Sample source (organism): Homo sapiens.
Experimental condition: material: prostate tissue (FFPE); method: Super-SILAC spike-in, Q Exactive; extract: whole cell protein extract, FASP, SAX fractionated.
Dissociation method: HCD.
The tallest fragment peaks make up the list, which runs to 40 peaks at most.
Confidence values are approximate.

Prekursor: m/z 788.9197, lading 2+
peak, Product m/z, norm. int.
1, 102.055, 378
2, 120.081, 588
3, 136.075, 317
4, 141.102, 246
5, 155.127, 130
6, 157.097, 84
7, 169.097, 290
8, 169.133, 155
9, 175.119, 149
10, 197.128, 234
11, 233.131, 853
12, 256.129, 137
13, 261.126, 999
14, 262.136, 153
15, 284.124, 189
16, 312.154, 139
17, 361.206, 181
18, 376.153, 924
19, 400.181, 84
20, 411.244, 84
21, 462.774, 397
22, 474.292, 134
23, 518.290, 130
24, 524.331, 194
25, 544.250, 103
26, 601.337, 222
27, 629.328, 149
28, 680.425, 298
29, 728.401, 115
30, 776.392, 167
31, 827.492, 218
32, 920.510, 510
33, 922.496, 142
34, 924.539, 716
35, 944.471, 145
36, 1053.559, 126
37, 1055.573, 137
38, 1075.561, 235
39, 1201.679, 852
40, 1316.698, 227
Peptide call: M[Oxidation]LDPAIGEFILVDK
Conf.: 99%
Elemental formula: C72H117N15O22S
Calculated monoisotopic mass: 1575.8218 Da
Backbone bonds with an ion: 7 of 13
From protein: Fructose-1,6-bisphosphatase 1 (FBP1, P09467)
Location: 186-199
Organism: Homo sapiens
Annotated peaks:
102.055 → imm(E)
120.081 → imm(F)
141.102 → int PA-CO
169.097 → int PA
197.128 → b2-CH4SO
233.131 → a2
261.126 → b2
262.136 → y2
284.124 → int DPA
312.154 → b3-CH4SO
361.206 → y3
376.153 → b3
474.292 → y4
544.250 → b5
601.337 → y11++
920.510 → y8
1201.679 → y11
1316.698 → y12